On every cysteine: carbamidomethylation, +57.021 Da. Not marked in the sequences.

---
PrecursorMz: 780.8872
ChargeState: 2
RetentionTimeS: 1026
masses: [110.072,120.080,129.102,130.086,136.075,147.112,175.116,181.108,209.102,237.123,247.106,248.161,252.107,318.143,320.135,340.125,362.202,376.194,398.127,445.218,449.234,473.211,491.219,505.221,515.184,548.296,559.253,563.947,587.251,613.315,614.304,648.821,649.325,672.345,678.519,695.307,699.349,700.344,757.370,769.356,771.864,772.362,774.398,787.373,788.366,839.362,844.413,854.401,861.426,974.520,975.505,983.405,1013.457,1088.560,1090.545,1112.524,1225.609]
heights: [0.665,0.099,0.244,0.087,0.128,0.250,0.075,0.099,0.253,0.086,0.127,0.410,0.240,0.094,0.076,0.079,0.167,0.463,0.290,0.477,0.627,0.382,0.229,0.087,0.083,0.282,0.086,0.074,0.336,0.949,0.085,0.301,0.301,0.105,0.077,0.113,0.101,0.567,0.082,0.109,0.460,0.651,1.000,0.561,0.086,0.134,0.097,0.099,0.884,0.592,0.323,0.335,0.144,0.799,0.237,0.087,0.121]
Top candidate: YTAHNLSPEVSNTK (confidence 0.99)
PTMs: none; Monoisotopic mass: 1559.7580 Da; Bond coverage: 12 of 13; Organism: Nezara viridula; Residues the ladder does not order: P8-E9
Fragment ions: 110.07 [immonium H]; 129.10 [y1-H2O]; 130.09 [y1-NH3]; 136.08 [immonium Y]; 147.11 [y1]; 181.11 [internal AH-CO]; 209.10 [internal AH]; 237.12 [a2]; 247.11 [b2-H2O]; 248.16 [y2]; 252.11 [internal HN]; 318.14 [b3-H2O]; 362.20 [y3]; 445.22 [a4]; 449.23 [y4]; 473.21 [b4]; 548.30 [y5]; 587.25 [b5]; 613.32 [y11^2+]; 648.82 [y12^2+]; 649.33 [y12^2+ 13C]; 672.35 [a6]; 699.35 [y13^2+]; 700.34 [b6]; 757.37 [y7-NH3]; 769.36 [b7-H2O]; 771.86 [parent-H2O^2+]; 772.36 [parent-NH3^2+]; 774.40 [y7]; 787.37 [b7]; 844.41 [y8-NH3]; 861.43 [y8]; 974.52 [y9]; 1013.46 [b9]; 1088.56 [y10]; 1112.52 [b10]; 1225.61 [y11]

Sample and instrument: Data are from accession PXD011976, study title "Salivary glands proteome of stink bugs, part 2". The biological material was derived from Nezara viridula. The protease here was trypsin. Instrument: Q Exactive Plus.